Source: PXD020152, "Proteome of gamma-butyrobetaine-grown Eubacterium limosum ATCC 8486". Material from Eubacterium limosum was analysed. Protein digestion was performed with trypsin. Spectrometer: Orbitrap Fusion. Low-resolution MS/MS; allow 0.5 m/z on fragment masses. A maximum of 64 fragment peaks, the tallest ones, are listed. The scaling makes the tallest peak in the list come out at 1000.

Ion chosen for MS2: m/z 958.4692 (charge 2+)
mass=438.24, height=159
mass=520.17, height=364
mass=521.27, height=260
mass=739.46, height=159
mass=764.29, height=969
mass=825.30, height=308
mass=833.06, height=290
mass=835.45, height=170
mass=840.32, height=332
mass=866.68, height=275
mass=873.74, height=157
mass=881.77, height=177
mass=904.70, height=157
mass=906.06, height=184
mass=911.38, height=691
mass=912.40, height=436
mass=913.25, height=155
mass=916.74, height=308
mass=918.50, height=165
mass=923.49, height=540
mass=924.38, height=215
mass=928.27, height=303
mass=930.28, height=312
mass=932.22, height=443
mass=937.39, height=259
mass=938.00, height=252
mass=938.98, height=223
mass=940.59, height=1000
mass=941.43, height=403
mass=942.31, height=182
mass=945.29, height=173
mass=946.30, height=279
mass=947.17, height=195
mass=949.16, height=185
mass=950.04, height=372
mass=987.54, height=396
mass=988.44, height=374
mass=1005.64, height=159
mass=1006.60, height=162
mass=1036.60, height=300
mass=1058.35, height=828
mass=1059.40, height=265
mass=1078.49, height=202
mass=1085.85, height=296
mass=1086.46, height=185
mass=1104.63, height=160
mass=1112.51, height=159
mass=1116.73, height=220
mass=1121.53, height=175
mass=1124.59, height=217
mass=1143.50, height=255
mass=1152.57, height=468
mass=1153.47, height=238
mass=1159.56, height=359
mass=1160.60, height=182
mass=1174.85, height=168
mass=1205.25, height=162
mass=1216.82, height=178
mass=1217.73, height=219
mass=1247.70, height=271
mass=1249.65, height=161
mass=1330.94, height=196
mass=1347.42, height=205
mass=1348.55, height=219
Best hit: AVITALTSTFFN(deam)EETDR [75%]
Peak annotations: b5-H2O at 438.24 | y4 at 520.17 | b8-H2O at 739.46 | y6 at 764.29 | y7 at 911.38 | y7 13C at 912.40 | b10-H2O at 987.54 | b10 at 1005.64 | y8 at 1058.35 | y8 13C at 1059.40 | a11 at 1124.59 | b11 at 1152.57 | b11 13C at 1153.47 | y9 at 1159.56 | y9 13C at 1160.60 | b12-H2O at 1249.65 | y11 at 1347.42